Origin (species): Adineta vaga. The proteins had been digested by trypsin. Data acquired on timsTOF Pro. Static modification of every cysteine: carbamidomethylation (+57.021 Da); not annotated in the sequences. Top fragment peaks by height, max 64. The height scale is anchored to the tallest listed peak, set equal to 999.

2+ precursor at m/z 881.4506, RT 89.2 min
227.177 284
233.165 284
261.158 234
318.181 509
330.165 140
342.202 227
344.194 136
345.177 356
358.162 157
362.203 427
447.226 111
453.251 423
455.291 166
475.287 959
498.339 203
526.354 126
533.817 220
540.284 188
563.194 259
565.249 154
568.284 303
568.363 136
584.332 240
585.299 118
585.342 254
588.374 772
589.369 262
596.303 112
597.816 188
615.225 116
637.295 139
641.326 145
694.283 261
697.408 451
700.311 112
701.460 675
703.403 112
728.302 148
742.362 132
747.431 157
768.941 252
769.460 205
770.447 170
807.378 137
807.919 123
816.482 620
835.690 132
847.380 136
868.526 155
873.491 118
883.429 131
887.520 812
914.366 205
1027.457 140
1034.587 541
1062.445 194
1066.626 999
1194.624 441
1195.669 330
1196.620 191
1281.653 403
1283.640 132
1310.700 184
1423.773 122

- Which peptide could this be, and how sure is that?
  FLGYSCFADIVLQTK (high, 95%)

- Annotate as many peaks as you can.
  * 233.165 = a2
* 261.158 = b2
* 318.181 = b3
* 447.226 = int(FADI)
* 540.284 = a5
* 568.284 = b5
* 588.374 = y5
* 597.816 = y10++
* 641.326 = y11++
* 700.311 = a6
* 701.460 = y6
* 728.302 = b6
* 742.362 = y13-H2O++
* 807.919 = y14++
* 816.482 = y7
* 887.520 = y8
* 1034.587 = y9
* 1194.624 = y10
* 1281.653 = y11
Probably co-isolated: LLILDEPTVGVDPLLR, 2+, precursor 882.02. Ions: b2 227.177, y4 498.339, y7 769.460, y8 868.526, y10 1066.626, y11 1195.669, y12 1310.700, y13 1423.773